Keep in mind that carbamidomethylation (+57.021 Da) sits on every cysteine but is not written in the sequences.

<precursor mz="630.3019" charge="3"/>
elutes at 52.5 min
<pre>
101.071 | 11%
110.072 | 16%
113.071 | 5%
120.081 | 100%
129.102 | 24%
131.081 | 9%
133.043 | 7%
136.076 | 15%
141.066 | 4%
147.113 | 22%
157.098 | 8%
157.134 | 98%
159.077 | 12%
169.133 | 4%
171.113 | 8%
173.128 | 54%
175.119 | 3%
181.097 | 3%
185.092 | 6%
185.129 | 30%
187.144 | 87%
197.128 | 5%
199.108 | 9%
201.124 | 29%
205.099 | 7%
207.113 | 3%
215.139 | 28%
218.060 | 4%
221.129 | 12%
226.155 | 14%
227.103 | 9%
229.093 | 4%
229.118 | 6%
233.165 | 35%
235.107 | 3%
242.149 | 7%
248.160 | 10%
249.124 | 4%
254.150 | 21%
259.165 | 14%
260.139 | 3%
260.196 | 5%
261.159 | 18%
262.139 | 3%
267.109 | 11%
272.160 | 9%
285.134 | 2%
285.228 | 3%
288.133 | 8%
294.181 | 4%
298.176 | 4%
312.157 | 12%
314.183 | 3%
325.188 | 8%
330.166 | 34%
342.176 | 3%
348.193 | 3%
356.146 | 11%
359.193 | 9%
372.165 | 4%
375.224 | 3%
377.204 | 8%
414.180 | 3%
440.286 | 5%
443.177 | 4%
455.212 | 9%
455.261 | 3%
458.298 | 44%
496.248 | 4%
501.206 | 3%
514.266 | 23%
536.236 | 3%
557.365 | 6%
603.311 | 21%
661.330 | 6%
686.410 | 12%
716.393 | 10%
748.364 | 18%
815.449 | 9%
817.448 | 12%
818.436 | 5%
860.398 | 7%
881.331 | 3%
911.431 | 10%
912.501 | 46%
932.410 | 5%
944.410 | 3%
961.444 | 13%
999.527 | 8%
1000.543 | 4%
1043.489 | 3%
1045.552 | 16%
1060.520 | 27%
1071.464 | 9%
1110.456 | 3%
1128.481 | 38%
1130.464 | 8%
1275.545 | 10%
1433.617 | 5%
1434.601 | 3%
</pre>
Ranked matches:
- ALGTIGTFGCYSFHETK - very strong, 99%
Modified residues: only the fixed ones
Elemental formula: C85H125N21O26S
Intensity explained: 40%
Backbone bonds with an ion: 13 of 16
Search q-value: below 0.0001
Protein: dTDP-4-amino-4,6-dideoxygalactose transaminase (rffA, A0AAE6ITN6)
Location: 165-181
Matched peaks: 120.08 is immonium F, 157.13 is a(2), 1128.48 is y(9), 185.13 is b(2), 129.10 is y(1)-18, 514.27 is y(4), 147.11 is y(1), 254.15 is int. LGT-18, 748.36 is y(6), 110.07 is immonium H, 136.08 is immonium Y, 248.16 is y(2), 1275.55 is y(10), 911.43 is y(7), 1071.46 is y(8), 359.19 is y(3)-18, 272.16 is int. LGT, 377.20 is y(3), 325.19 is b(4)-18, 133.04 is immonium C(cam), 242.15 is b(3), 661.33 is y(5), 818.44 is b(9), 1433.62 is y(12), 496.25 is y(4)-18, 372.17 is int. SFH, 249.12 is y(4)-17(2+), 414.18 is int. FHE, 1110.46 is y(9)-18, 501.21 is int. SFHE, 536.24 is y(8)(2+)
Probably mixed in: TLDITIGGNLDK (2+), giving 215.14 is b(2), 262.14 is y(2), 330.17 is b(3), 375.22 is y(3), 603.31 is y(6), 716.39 is y(7), 817.45 is y(8), 1045.55 is y(10)

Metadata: The protease used was trypsin. Mass spectrometer: Q Exactive.